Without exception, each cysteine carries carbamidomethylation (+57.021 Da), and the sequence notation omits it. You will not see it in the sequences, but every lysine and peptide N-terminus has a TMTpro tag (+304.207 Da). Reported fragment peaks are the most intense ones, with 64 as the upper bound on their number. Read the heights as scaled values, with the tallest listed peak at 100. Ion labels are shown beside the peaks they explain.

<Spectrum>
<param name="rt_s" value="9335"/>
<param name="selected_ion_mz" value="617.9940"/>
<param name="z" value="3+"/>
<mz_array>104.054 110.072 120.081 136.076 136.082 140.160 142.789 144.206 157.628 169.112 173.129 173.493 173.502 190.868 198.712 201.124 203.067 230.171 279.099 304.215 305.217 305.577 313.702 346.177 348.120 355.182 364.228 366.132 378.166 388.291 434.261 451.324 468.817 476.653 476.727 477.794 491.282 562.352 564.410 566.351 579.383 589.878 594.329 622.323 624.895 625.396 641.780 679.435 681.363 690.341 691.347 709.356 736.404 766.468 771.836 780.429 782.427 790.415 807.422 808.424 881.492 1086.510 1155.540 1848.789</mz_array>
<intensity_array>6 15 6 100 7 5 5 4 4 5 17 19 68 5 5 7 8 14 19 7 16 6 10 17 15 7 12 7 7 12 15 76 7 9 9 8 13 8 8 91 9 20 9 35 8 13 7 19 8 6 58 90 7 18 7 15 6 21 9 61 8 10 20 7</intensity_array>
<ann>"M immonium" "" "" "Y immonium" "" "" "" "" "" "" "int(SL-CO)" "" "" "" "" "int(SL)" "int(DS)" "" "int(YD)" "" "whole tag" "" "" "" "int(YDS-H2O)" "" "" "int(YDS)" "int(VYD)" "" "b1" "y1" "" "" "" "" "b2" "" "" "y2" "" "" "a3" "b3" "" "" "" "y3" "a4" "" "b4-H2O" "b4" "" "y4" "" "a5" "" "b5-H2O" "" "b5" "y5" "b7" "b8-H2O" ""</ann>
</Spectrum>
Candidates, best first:
1) EGMSVYDSLDK (confidence 0.99)
Error: +1.1 ppm | Bond coverage: 10 of 10 | Species: Mus musculus | Neutral mass: 1850.960 Da

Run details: The sample originates from Mus musculus. Enzyme: trypsin. Instrument: Orbitrap Fusion; fragmentation: HCD.